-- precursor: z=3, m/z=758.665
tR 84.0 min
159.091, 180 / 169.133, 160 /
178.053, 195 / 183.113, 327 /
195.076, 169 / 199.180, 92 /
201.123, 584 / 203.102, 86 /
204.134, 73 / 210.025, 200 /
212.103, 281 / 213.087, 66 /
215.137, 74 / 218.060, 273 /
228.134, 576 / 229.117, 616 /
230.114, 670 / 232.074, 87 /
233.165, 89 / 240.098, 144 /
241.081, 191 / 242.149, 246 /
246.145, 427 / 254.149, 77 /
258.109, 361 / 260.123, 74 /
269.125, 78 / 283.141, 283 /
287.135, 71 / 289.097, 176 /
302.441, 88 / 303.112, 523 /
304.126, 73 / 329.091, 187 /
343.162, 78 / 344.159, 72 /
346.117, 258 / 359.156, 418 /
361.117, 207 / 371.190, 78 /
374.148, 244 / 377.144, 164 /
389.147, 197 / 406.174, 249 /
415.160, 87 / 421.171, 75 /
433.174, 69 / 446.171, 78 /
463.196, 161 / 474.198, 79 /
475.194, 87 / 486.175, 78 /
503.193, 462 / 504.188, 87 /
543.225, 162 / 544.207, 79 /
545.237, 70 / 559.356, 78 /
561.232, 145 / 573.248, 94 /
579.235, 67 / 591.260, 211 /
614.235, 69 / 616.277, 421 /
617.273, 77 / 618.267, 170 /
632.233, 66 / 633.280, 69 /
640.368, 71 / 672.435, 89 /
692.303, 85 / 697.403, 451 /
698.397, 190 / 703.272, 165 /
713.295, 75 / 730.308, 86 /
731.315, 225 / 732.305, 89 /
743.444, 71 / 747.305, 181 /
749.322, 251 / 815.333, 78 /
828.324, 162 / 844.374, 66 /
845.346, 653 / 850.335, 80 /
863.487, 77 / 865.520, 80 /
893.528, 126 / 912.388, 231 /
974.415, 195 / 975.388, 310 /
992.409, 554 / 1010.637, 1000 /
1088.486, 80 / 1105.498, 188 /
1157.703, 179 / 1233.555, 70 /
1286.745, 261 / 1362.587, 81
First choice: AAC[Carbamidomethyl]AQ[Deamidated]LNDFLQEYGTQGC[Carbamidomethyl]QV, very strong, 99%
PTMs: carbamidomethylation on C3, deamidation on Q5 and carbamidomethylation on C18
Molecular formula: C95H144N26O35S2
Intensity explained: 45%
Bond coverage: 16 of 19
Measured neutral mass: 2272.973 Da
Peak assignments: 228.134 (y(2)-H2O+) | 229.117 (y(2)-NH3+) | 246.145 (y(2)+) | 269.125 (internal GTQ-H2O) | 287.135 (internal GTQ) | 303.112 (b(3)+) | 343.162 (internal LND) | 344.159 (internal GTQG) | 346.117 (internal QGC[Carbamidomethyl]) | 361.117 (internal C[Carbamidomethyl]AQ[Deamidated]) | 371.190 (internal LQE) | 374.148 (b(4)+) | 377.144 (internal NDF) | 389.147 (y(3)-NH3+) | 406.174 (y(3)+) | 421.171 (internal QEY) | 446.171 (y(4)-NH3+) | 463.196 (y(4)+) | 474.198 (internal C[Carbamidomethyl]AQ[Deamidated]L) | 475.194 (a(5)+) | 503.193 (b(5)+) | 591.260 (y(5)+) | 616.277 (b(6)+) | 692.303 (y(6)+) | 713.295 (b(7)-NH3+) | 730.308 (b(7)+) | 731.315 (y(7)-H2O+) | 732.305 (y(7)-NH3+) | 749.322 (y(7)+) | 828.324 (b(8)-NH3+) | 845.346 (b(8)+) | 912.388 (y(8)+) | 974.415 (b(9)-H2O+) | 975.388 (b(9)-NH3+) | 992.409 (b(9)+) | 1105.498 (b(10)+) | 1233.555 (b(11)+) | 1362.587 (b(12)+)

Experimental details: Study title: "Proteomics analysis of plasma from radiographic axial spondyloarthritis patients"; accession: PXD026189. Sample organism: Homo sapiens. Sample details: material: depleted plasma; treatment: adalimumab; clinical group: axial spondyloarthritis, non-responder. Digestion: trypsin. The spectra were recorded on Q Exactive HF.